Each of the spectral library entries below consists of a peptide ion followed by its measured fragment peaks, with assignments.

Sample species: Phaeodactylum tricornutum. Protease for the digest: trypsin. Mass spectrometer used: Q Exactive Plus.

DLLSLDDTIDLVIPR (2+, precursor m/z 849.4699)
120.080 44
128.621 8
129.102 13
136.075 17
159.090 9
173.129 16
175.119 36 y1
183.148 9
201.123 100 a2
211.957 8
225.868 8
229.117 84 b2
272.155 4
272.172 73 y2
288.841 10
342.201 18 b3
385.254 41 y3
391.038 8
392.127 9
411.225 11 b4-H2O
429.236 12 b4
524.307 10 b5-H2O
597.406 33 y5
712.434 11 y6
735.943 10
926.568 19 y8
1041.582 14 y9
1156.607 54 y10
1269.694 32 y11
1356.726 61 y12
1381.626 10
1449.187 12
1691.071 11
Match confidence: 99%

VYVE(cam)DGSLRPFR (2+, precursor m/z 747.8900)
110.072 5
112.087 4 imm. R-NH3
120.081 7 imm. F
129.102 14
136.076 31 imm. Y
147.113 5
159.076 9
173.128 15 internal SL-CO
175.119 31 y1
199.180 5
201.123 4 internal SL
204.134 3
226.119 4
235.144 39 a2
258.145 3 internal GSL
263.139 43 b2
286.139 5 internal VE(cam)
362.207 8 b3
401.167 5 internal VE(cam)D
402.213 4 y3-NH3
407.739 4 y7-H2O 2+
416.743 100 y7 2+
419.240 24 y3
449.202 4 internal YVE(cam)
474.260 3 y8 2+
567.288 4 y9 2+
616.823 13 y10 2+
676.382 3
698.355 10 y11 2+
738.885 8 precursor-H2O 2+
815.451 10 y7-NH3
832.478 9 y7
930.481 13 y8-NH3
947.508 3 y8
1076.537 10 b9
1116.545 13 y9-NH3
1215.613 10 y10-NH3
1292.664 5 a11
1320.655 4 b11
1338.666 4
Match confidence: 90%